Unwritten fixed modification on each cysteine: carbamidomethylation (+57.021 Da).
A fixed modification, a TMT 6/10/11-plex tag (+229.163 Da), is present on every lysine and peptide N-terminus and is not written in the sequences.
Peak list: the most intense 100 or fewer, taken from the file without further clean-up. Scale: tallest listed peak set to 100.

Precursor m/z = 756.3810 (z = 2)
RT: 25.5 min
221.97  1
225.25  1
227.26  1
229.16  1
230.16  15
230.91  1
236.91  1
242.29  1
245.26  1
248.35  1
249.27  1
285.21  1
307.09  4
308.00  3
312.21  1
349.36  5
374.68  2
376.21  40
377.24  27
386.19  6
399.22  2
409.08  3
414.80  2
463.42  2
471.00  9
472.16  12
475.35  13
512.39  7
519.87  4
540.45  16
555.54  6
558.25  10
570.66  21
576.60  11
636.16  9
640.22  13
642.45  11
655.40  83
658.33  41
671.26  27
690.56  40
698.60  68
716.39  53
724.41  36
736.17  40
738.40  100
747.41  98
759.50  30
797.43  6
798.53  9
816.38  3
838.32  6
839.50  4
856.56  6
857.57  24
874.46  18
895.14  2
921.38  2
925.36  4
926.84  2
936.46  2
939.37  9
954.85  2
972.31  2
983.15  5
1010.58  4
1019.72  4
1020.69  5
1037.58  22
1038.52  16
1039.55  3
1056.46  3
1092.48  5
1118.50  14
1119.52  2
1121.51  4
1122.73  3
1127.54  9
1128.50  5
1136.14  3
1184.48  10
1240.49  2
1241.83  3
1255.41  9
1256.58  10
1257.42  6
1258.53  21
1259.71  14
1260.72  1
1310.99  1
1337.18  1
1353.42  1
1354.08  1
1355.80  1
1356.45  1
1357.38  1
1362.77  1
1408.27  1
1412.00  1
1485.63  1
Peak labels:
349.36 → a1
376.21 → y1
475.35 → y2
512.39 → a2
540.45 → b2
576.60 → y3
655.40 → b3
690.56 → y4
724.41 → b4-H3PO4
747.41 → precursor-H2O²⁺
759.50 → y5-H3PO4
838.32 → b5-H3PO4
857.57 → y5
874.46 → y6-H3PO4
936.46 → b5
939.37 → b6-H3PO4
1037.58 → b6 or y7-H3PO4
1118.50 → b7-H2O or y7-NH3
Proposed peptide: FYDS(+79.97)NTVK - confident
PTMs: phosphorylation on S4
Formula: C60[13C]8H105N12[15N]2O22P
Bond coverage: 6 of 7
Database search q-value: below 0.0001
Observed mass: 1510.747 Da

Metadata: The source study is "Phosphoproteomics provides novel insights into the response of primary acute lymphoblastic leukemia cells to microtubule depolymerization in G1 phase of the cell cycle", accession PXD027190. The sample comes from Homo sapiens. The study asks which protein expression and phosphorylation changes follow microtubule depolymerization by vincristine in G1-phase primary acute lymphoblastic leukemia cells. Elutriated G1 cells were treated with vehicle or vincristine for 12 h, with or without palbociclib pretreatment to block death induction, in biological triplicate and measured by TMT-multiplexed phosphoproteomics and total proteomics. RIPA lysis, FASP trypsin/LysC digestion, TMT10-plex labelling, TiO2 and Fe-NTA phosphopeptide enrichment, basic pH RP fractionation into 18 super-fractions, nanoLC C18, Orbitrap Fusion Lumos SPS-MS3. The peptides result from digestion with trypsin. The mass spectrometer used for acquisition was Orbitrap Fusion Lumos. The fragment scans are low resolution (about ±0.5 m/z).